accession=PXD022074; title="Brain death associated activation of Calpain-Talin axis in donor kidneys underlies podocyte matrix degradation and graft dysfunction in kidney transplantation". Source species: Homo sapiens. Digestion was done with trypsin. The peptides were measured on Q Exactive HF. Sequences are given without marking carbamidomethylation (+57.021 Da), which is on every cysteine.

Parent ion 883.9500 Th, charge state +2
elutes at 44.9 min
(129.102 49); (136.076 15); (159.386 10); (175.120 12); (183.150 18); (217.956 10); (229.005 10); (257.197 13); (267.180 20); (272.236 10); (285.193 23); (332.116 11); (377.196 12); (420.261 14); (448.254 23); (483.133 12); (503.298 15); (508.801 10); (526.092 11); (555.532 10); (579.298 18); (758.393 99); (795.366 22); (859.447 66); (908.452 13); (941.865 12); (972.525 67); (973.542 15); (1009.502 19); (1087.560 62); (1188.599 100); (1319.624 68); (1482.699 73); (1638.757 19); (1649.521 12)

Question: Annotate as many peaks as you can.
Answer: y1 +R = 175.120, y3 +AM = 377.196, y7 = 758.393, y8 +T = 859.447, y9 +I = 972.525, y10 +D = 1087.560, y11 +T = 1188.599, y12 +M = 1319.624, y13 +Y = 1482.699, b3 +KGV = 285.193, b4 +Y = 448.254, b5 +M = 579.298, b7 +TD = 795.366, b8 +I = 908.452, b9 +T = 1009.502, b3-18 = 267.180, a3 = 257.197, a4 = 420.261, immonium Y = 136.076

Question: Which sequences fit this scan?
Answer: KGVYMTDITPQGVAMR [99%]

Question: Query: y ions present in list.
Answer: y1, y3, y7, y8, y9, y10, y11, y12 and y13.

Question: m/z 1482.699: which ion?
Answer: Identity of m/z 1482.699: y13 - the last 13 residues (YMTDITPQGVAMR), charge 1+.

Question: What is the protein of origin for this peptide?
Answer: Na(+)/H(+) exchange regulatory cofactor NHE-RF3 (PDZK1, Q5T2W1), residues 156 to 171; it is shared, with other genes numbering 1.

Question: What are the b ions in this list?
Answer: b3, b4, b5, b7, b8 and b9.